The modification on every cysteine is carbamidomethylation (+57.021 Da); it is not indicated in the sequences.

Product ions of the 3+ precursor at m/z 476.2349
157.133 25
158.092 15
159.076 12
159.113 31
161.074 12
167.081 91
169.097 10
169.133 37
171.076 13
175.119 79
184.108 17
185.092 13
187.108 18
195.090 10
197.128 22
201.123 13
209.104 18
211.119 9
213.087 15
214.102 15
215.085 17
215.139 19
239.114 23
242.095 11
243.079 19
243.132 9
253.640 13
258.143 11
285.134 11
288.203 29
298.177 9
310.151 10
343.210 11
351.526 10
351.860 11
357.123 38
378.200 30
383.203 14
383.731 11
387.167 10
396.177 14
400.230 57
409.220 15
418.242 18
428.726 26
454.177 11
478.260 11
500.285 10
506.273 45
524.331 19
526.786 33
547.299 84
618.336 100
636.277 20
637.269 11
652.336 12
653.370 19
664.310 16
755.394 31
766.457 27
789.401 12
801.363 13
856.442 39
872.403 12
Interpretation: QMDPVTHAFGPAR
Probability correct: 99%
PTMs: none; Mass error: +0.4 ppm; Matched intensity: 61%; Protein match: ABC transporter, periplasmic substrate-binding protein, putative (SPO1552, Q5LT62); Position in protein: 355-367; Protein's organism: Ruegeria pomeroyi; Precursor neutral mass: 1425.683 Da; Order not shown by the fragments: Q1-D3, P11-A12
Fragment ions: 158.092 is y1-NH3, 169.097 is internal-PA, 169.133 is internal-PV-CO, 175.119 is y1, 185.092 is internal-DP-CO, 197.128 is internal-PV, 201.123 is internal-VT, 209.104 is internal-HA, 211.119 is internal-TH-CO, 213.087 is internal-DP, 239.114 is internal-TH, 242.095 is b2-H2O, 243.079 is b2-NH3, 298.177 is internal-PVT, 310.151 is internal-THA, 343.210 is y3, 351.526 is y10+++, 351.860 is y10+++ isotope, 357.123 is b3-H2O, 378.200 is y7++, 383.203 is y4-NH3, 396.177 is b7-H2O++, 400.230 is y4, 409.220 is internal-VTHA, 428.726 is y8++, 454.177 is b4-H2O, 478.260 is y9++, 506.273 is internal-PVTHA, 526.786 is y10++, 547.299 is y5, 618.336 is y6, 755.394 is y7, 856.442 is y8

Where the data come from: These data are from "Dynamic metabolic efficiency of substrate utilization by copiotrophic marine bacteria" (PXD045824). Species in the dataset: Alteromonas macleodii and Ruegeria pomeroyi DSS-3. Recorded for this sample: strain: DSS-3; material: cells; medium: glucose + acetate. The protease here was trypsin. Acquisition instrument: Orbitrap Fusion.